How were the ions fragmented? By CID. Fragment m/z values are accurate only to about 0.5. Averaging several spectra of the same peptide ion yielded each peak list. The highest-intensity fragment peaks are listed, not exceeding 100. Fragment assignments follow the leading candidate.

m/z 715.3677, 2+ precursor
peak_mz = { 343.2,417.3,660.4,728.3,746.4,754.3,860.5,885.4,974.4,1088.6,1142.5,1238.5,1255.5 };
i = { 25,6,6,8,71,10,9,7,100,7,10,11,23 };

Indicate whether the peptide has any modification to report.
No, none.

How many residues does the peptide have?
The peptide has 12 residues.

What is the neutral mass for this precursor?
Neutral mass = 2 × (m/z − 1.00728) = 1428.721 Da.

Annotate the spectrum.
343.2 → b3
728.3 → y6-H2O
746.4 → y6
754.3 → b7-NH3
885.4 → b8
974.4 → y8
1142.5 → b10
1238.5 → b11-NH3
1255.5 → b11

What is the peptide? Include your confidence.
DLNIDLSNEQIR
Estimated probability: 99%

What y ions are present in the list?
y6 and y8.

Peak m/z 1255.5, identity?
The signal at m/z 1255.5 corresponds to b11, namely the first 11 residues (DLNIDLSNEQI), charge 1+.

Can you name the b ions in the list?
b3, b8, b10 and b11.